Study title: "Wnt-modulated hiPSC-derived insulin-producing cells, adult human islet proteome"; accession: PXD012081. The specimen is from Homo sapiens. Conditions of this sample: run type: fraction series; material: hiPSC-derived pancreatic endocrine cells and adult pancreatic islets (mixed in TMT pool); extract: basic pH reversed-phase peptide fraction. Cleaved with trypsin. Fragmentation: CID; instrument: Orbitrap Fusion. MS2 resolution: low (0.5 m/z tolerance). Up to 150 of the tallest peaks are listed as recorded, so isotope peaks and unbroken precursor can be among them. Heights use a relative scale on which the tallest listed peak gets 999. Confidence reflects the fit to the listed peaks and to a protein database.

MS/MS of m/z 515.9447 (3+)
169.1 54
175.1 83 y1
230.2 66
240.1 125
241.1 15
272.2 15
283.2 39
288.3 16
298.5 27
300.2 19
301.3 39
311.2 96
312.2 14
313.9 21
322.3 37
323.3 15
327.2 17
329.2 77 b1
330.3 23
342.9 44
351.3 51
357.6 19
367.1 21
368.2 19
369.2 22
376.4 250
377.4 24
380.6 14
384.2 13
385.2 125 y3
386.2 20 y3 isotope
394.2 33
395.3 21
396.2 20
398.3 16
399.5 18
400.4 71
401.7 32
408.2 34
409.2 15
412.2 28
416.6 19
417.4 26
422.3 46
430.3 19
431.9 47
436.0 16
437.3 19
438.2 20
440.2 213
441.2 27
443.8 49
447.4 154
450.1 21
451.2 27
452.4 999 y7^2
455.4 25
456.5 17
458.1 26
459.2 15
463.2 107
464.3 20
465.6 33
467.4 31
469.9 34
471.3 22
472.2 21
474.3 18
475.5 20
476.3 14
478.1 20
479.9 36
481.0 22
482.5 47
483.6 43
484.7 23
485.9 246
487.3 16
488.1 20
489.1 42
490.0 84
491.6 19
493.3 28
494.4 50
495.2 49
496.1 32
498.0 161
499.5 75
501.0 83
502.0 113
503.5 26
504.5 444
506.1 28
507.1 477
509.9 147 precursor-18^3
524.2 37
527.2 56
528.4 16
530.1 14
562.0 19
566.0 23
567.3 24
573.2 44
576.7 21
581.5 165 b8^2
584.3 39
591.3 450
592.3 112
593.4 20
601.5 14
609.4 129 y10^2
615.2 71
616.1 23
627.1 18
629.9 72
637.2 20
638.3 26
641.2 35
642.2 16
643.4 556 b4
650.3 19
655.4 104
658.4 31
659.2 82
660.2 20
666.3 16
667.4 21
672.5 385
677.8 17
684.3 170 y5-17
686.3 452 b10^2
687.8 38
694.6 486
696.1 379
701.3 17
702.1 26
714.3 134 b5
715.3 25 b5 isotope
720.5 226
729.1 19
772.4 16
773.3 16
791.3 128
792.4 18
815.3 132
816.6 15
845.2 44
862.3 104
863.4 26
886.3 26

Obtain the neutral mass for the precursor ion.
1544.812 Da = 3 × (m/z − 1.00728).

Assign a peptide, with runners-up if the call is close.
(tmt)-VANEAMC(cam)RPIR
Confidence: confident

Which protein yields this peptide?
5-oxoprolinase (OPLAH, O14841), residues 460 to 470.

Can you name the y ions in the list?
y1, y3, y7 and y10.